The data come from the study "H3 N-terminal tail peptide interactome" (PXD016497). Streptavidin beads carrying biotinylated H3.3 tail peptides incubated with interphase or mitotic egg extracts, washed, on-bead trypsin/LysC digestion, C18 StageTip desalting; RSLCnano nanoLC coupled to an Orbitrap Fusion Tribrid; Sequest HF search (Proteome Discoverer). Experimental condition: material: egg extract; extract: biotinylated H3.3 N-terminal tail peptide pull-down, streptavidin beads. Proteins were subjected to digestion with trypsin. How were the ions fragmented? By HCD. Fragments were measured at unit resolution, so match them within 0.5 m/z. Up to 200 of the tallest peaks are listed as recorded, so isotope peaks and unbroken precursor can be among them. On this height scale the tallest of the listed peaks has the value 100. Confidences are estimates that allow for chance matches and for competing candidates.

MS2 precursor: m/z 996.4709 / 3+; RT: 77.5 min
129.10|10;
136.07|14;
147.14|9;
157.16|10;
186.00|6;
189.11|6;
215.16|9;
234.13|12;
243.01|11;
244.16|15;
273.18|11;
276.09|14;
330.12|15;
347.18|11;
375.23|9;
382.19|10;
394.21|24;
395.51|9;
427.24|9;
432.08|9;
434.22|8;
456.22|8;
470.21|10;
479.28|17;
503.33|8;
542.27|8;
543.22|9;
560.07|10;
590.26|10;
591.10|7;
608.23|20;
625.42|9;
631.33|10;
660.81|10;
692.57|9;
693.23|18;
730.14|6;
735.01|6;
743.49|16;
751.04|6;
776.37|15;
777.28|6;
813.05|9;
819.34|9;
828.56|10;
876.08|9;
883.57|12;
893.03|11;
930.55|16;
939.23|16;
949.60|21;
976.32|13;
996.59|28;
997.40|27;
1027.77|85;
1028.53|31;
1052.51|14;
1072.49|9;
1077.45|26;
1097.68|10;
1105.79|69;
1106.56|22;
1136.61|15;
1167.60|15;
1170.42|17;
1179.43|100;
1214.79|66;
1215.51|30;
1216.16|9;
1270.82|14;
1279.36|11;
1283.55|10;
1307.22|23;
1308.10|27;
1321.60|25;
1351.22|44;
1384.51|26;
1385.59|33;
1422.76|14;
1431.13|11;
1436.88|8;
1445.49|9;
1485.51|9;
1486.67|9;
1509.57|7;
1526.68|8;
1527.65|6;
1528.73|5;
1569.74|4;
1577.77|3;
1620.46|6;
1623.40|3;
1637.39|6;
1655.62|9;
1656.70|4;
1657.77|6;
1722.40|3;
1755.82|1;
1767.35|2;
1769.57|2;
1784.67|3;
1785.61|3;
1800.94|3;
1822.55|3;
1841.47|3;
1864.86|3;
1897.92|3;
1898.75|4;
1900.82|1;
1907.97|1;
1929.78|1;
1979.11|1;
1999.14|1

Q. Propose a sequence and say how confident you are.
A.
* VGMSGQAFGVGVLEEEDDDIYGRESLSK	0.99

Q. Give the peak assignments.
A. 147.14 is y1+, 234.13 is y2+, 347.18 is y3+, 434.22 is y4+, 776.37 is y7+, 470.21 is y8++, 1052.51 is y9+, 1167.60 is y10+, 1526.68 is y13+, 1655.62 is y14+, 828.56 is y14++, 1784.67 is y15+, 893.03 is y15++, 1897.92 is y16+, 949.60 is y16++, 1027.77 is y18++, 1077.45 is y19++, 1105.79 is y20++, 1179.43 is y21++, 1214.79 is y22++, 1307.22 is y24++, 157.16 is b2+, 375.23 is b4+, 432.08 is b5+, 560.07 is b6+, 631.33 is b7+, 330.12 is y3-NH3+, 1509.57 is y13-NH3+, 542.27 is b6-H2O+, 543.22 is b6-NH3+, 1072.49 is b12-H2O+, 1097.68 is b21-H2O++, 129.10 is a2+ or y1-H2O+, 136.07 is immonium Y, 777.28 is y7+ 13C, 1527.65 is y13+ 13C, 1656.70 is y14+ 13C, 1785.61 is y15+ 13C, 1898.75 is y16+ 13C

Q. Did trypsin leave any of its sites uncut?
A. 1, located after R23.

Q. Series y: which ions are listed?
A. y1, y2, y3, y4, y7, y8, y9, y10, y13, y14, y15, y16, y18, y19, y20, y21, y22 and y24.

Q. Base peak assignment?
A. m/z 1179.43: y21++, the last 21 residues (FGVGVLEEEDDDIYGRESLSK), charge 2+.

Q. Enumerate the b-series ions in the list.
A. b2, b4, b5, b6 and b7.